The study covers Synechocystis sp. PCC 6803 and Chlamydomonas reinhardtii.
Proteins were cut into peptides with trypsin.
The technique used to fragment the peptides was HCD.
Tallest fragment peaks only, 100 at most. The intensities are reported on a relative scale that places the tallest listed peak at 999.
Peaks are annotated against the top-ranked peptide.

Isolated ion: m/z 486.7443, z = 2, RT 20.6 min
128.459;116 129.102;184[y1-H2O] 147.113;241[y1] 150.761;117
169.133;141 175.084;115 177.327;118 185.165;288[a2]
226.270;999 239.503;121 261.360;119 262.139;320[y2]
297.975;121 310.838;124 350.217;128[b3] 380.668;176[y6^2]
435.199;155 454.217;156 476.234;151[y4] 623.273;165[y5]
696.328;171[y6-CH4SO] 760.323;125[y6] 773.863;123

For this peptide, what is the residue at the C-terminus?
K, lysine.

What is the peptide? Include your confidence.
LVHM[Oxidation]VDDK, 0.99

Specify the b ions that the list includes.
b3.